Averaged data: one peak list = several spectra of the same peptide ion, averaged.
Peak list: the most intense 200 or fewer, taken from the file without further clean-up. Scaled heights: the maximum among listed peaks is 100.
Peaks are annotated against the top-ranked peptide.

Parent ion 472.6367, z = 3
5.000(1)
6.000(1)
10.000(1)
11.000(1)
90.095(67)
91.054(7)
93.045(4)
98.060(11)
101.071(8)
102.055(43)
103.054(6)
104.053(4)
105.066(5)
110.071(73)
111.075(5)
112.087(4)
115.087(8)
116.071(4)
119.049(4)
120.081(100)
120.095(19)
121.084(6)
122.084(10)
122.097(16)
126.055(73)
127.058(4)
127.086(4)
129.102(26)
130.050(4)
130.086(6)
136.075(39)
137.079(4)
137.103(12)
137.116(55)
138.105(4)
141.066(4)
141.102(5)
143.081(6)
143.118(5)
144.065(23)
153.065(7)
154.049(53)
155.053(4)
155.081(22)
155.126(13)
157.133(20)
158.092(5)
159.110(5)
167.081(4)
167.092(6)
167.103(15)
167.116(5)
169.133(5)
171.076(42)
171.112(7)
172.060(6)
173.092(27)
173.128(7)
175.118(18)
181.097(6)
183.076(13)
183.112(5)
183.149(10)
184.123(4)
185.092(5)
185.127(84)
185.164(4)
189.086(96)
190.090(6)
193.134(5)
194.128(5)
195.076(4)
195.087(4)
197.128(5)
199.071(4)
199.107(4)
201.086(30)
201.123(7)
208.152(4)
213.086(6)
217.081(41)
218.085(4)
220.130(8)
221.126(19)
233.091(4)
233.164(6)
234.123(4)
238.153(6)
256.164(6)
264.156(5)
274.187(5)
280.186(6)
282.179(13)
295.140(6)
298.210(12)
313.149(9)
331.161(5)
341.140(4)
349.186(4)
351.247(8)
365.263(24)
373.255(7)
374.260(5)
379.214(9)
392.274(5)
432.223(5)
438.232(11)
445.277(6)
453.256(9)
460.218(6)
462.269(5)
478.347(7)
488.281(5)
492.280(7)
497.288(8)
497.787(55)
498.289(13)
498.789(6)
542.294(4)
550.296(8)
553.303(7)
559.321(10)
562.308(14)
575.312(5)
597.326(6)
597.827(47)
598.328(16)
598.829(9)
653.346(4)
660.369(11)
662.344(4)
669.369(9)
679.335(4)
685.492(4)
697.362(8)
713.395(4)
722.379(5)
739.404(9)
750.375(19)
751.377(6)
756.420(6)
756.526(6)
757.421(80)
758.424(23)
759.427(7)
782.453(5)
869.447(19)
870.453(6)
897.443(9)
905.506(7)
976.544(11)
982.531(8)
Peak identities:
- 155.126: y1 +K[Label:13C(6)15N(2)]
- 365.263: y3 +PI
- 478.347: y4 +L
- 685.492: y6 +AK[Label:13C(6)15N(2)]
- 756.526: y7 +A
- 201.086: b2 +EA
- 660.369: b6
- 137.116: y1-H2O
- 183.076: b2-H2O
- 713.395: b7-H2O
- 102.055: a1
- 173.092: a2
- 120.081: imm. F
- 121.084: imm. F+i
Best candidate: EAFKLAAAK[Label:13C(6)15N(2)]LPIK[Label:13C(6)15N(2)] - probable, 90%
PTMs: a heavy SILAC label on K9 and a heavy SILAC label on K13
Formula: C55[13C]12H114N12[15N]4O16
Explained intensity: 17%
Backbone bonds with an ion: 6 of 12
Protein match: Large ribosomal subunit protein uL16 (rplP, P0ADY7)
Location: 115-127

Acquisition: Organism(s): Escherichia coli. Fragmentation method: HCD.